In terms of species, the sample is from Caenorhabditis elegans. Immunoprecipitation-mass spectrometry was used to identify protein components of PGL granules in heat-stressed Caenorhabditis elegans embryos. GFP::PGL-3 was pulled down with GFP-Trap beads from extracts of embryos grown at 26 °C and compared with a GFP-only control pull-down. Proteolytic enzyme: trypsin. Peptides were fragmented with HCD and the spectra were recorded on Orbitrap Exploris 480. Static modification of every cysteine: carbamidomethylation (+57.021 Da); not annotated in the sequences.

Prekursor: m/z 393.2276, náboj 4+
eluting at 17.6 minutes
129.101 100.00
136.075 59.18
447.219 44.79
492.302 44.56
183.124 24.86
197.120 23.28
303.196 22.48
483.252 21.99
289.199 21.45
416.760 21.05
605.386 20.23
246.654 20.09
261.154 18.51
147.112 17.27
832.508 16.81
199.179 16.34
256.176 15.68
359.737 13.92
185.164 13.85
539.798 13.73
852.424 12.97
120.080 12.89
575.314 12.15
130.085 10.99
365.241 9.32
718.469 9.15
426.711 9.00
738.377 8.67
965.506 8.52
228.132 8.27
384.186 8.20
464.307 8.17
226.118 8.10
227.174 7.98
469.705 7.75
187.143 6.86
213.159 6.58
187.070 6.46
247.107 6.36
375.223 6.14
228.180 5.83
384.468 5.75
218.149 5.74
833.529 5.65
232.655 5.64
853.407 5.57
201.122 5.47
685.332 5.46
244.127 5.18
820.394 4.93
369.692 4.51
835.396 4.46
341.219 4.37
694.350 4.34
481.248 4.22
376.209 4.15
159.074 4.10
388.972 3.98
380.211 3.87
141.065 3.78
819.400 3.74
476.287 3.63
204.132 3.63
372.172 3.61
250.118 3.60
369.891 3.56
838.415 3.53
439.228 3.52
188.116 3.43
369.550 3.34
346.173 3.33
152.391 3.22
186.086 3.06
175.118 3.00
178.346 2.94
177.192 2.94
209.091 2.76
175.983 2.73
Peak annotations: 147.112: y_1 +K, 261.154: y_2 +N, 447.219: y_4 +GE, 575.314: y_5 +K, 738.377: y_6 +Y, 369.692: y_6^2, 852.424: y_7 +N, 426.711: y_7^2, 965.506: y_8 +L, 483.252: y_8^2, 539.798: y_9^2 +I, 256.176: b_2 +RV, 197.120: b_3^2 +H, 492.302: b_4 +V, 246.654: b_4^2, 605.386: b_5 +I, 303.196: b_5^2, 718.469: b_6 +L, 359.737: b_6^2, 832.508: b_7 +N, 416.760: b_7^2, 375.223: b_9^3 +YK, 129.101: y_1-18, 130.085: y_1-17, 244.127: y_2-17, 835.396: y_7-17, 120.080: b_2-17^2, 376.209: b_3-17, 188.116: b_3-18^2, 228.180: a_2, 365.241: a_3, 464.307: a_4, 388.972: p-17^4, 159.074: internal GE-28, 185.164: internal VI-28, 187.070: internal GE, 199.179: internal IL-28, 213.159: internal VI, 227.174: internal IL, 228.132: internal LN, 341.219: internal ILN, 136.075: imm(Y)
ID: RVHVILNYKGENK
Confidence: 99%
PTMs: none; Backbone bonds with an ion: 10 of 12; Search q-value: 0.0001; Source protein: Calreticulin (crt-1, P27798); Organism: Caenorhabditis elegans; Order not shown by the fragments: R1-V2, G10-E11